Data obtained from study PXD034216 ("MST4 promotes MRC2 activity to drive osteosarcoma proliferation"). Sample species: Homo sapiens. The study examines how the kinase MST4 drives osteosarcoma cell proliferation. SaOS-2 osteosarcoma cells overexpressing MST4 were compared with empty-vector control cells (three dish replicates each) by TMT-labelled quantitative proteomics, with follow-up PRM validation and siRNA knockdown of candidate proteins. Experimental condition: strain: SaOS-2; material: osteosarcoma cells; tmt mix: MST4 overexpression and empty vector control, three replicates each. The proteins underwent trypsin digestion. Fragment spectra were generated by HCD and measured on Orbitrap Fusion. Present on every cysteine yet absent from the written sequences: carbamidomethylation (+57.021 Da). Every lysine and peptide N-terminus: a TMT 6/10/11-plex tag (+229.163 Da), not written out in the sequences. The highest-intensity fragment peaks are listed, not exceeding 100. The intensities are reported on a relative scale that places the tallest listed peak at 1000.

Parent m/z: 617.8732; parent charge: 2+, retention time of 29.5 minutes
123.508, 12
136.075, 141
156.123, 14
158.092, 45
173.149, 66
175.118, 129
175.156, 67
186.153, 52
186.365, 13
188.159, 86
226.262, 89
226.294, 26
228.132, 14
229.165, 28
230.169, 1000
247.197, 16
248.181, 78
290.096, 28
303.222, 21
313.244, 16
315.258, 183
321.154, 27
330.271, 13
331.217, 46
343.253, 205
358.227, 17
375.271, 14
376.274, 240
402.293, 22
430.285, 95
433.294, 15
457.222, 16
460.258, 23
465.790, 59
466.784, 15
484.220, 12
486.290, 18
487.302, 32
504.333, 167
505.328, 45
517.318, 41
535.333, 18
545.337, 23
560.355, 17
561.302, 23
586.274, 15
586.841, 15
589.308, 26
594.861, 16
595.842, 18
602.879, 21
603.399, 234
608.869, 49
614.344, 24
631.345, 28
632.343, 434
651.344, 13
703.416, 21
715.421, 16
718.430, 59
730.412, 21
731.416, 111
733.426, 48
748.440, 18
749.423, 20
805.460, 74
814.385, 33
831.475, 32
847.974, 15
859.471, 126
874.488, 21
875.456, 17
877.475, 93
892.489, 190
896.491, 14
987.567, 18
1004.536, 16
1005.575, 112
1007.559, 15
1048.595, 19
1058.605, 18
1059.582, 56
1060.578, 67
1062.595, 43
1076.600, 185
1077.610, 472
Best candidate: LSSDVQK
Estimated probability: 99%
Elemental formula: C48[13C]8H97N11[15N]2O17; Calculated mass: 1233.7334 Da; Precursor mass error: -1.3 ppm; Share of listed intensity explained: 54%; Backbone bonds with an ion: 6 of 6; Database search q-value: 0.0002; Observed mass: 1233.732 Da
Matched peaks: 376.274: y1+ +K, 504.333: y2+ +Q, 603.399: y3+ +V, 718.430: y4+ +D, 805.460: y5+ +S, 892.489: y6+ +S, 343.253: b1+ +L, 430.285: b2+ +S, 517.318: b3+ +S, 632.343: b4+ +D, 731.416: b5+ +V, 859.471: b6+ +Q, 487.302: y2-NH3+, 874.488: y6-H2O+, 315.258: a1+, 402.293: a2+, 703.416: a5+, 831.475: a6+, 608.869: precursor-H2O++, 290.096: int. SSD, 230.169: tag ion